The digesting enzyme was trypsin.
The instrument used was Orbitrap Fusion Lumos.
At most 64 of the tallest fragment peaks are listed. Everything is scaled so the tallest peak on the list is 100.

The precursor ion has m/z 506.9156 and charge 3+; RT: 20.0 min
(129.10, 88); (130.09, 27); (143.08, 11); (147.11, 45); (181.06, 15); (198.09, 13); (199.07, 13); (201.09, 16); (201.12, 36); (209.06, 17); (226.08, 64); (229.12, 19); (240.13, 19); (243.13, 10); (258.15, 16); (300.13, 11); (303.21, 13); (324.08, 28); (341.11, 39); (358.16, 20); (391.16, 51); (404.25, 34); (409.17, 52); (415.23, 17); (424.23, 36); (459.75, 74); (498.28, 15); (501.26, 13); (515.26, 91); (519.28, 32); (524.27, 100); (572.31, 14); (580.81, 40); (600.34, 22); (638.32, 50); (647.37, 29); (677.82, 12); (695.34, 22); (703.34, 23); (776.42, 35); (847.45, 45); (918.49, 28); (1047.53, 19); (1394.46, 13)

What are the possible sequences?
ENDLEAAQ(deam)KDKEK
Estimated probability: 99%
Other candidates: nothing close

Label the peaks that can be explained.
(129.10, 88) [y1-H2O]; (130.09, 27) [y1-NH3]; (143.08, 11) [int AA]; (147.11, 45) [y1]; (181.06, 15) [?]; (198.09, 13) [?]; (199.07, 13) [?]; (201.09, 16) [int EA]; (201.12, 36) [int DL-CO]; (209.06, 17) [?]; (226.08, 64) [b2-H2O]; (229.12, 19) [int DL]; (240.13, 19) [?]; (243.13, 10) [int LE]; (258.15, 16) [y2-H2O]; (300.13, 11) [?]; (303.21, 13) [?]; (324.08, 28) [?]; (341.11, 39) [b3-H2O]; (358.16, 20) [int DLE]; (391.16, 51) [?]; (404.25, 34) [y3]; (409.17, 52) [?]; (415.23, 17) [y7-H2O^2+]; (424.23, 36) [y7^2+]; (459.75, 74) [y8^2+]; (498.28, 15) [?]; (501.26, 13) [y4-H2O]; (515.26, 91) [y9-H2O^2+]; (519.28, 32) [y4]; (524.27, 100) [y9^2+]; (572.31, 14) [?]; (580.81, 40) [y10^2+]; (600.34, 22) [?]; (638.32, 50) [y11^2+]; (647.37, 29) [y5]; (677.82, 12) [?]; (695.34, 22) [y12^2+]; (703.34, 23) [?]; (776.42, 35) [y6]; (847.45, 45) [y7]; (918.49, 28) [y8]; (1047.53, 19) [y9]; (1394.46, 13) [?]

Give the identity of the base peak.
m/z 524.27 is y9^2+: the last 9 residues (EAAQKDKEK), charge 2+.

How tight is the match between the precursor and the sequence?
m/z calculated: 506.9143. Resulting error: +2.7 ppm.

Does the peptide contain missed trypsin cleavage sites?
2 found, after K9 and K11.